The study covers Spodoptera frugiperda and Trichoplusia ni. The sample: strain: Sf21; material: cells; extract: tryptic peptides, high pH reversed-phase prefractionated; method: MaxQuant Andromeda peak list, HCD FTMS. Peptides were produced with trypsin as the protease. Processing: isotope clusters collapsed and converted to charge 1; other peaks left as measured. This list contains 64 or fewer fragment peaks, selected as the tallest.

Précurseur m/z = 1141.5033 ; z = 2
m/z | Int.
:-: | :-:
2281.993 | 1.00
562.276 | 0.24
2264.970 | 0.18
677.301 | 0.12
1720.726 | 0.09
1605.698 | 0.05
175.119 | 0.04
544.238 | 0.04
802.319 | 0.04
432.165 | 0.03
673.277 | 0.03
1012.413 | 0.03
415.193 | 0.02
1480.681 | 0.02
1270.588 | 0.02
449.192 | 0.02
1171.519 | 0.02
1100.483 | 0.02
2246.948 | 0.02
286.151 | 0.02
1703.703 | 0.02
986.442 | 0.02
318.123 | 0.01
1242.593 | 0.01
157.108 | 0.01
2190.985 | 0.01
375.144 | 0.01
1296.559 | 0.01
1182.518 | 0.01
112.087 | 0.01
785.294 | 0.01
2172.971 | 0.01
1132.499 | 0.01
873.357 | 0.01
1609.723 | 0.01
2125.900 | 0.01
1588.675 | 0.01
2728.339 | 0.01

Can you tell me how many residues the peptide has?
Peptide length = 20 residues.

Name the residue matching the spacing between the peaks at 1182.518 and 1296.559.
The gap equals 114.041 and corresponds to asparagine (N), which has a residue mass of 114.043.

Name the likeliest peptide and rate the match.
1. REEEEEALNAVGYDDIGGC[Carbamidomethyl]R (0.99)

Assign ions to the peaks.
112.087 → immonium R-NH3
157.108 → y1-H2O
175.119 → y1
286.151 → b2
318.123 → y2-NH3
375.144 → y3-NH3
415.193 → b3
432.165 → y4-NH3
449.192 → y4
544.238 → b4
562.276 → y5
673.277 → b5
677.301 → y6
785.294 → b6-NH3
802.319 → b6
873.357 → b7
986.442 → b8
1012.413 → y9
1100.483 → b9
1132.499 → p-H2O++
1171.519 → b10
1182.518 → y11
1242.593 → a11
1270.588 → b11
1296.559 → y12
1480.681 → y14
1588.675 → b14-NH3
1605.698 → b14
1609.723 → y15
1703.703 → b15-NH3
1720.726 → b15
2125.900 → y19
2281.993 → p

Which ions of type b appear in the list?
b2, b3, b4, b5, b6, b7, b8, b9, b10, b11, b14 and b15.

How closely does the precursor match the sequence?
Error in ppm: +0.2 (calculated m/z 1141.5031).

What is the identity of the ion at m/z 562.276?
The ion y5 accounts for m/z 562.276: the last 5 residues (IGGCR), charge 1+.

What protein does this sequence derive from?
vesicle-fusing ATPase (LOC118265900, A0A2H1V392, Spodoptera frugiperda), residues 190 to 209; number of other genes with the same peptide: 1.